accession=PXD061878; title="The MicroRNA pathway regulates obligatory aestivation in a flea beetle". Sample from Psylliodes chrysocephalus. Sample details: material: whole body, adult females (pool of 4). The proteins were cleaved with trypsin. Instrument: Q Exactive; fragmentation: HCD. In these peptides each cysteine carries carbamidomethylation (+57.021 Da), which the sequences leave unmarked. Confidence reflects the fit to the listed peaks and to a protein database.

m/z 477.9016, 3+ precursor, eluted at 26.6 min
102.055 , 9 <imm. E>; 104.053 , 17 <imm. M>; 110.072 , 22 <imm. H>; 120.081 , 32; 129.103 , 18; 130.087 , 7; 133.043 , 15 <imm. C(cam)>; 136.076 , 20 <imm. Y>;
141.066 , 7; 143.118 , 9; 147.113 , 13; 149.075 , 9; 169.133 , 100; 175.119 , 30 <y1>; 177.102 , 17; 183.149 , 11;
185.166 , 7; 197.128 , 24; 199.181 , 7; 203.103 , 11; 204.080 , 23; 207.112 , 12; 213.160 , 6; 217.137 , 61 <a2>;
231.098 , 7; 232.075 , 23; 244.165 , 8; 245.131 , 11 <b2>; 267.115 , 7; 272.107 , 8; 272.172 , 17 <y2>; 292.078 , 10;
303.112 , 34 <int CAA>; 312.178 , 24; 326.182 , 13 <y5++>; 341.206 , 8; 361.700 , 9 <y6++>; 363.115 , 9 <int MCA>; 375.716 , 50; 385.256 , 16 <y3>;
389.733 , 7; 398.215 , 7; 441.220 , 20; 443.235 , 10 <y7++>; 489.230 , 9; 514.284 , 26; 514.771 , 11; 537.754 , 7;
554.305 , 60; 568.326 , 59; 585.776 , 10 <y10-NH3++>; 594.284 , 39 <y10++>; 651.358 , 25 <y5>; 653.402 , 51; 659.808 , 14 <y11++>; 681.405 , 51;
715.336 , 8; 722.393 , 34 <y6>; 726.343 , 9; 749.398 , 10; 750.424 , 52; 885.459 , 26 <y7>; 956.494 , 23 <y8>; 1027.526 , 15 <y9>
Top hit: IMCAAYAHELPR
Confidence in the match: very high
Modified residues: only the fixed ones | Elemental formula: C62H98N18O17S2 | Theoretical neutral mass: 1430.6799 Da | Matched intensity: 36% | Bonds covered: 10 of 11 | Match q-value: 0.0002 | Organism: Psylliodes chrysocephalus | Residues whose order the peaks leave open: H8-E9
Probable co-eluting peptide: RPGSIGLPVIEHR (3+), giving 312.18 y2, 398.22 b4, 441.22 y3, 554.31 y4, 681.41 b7, 750.42 y6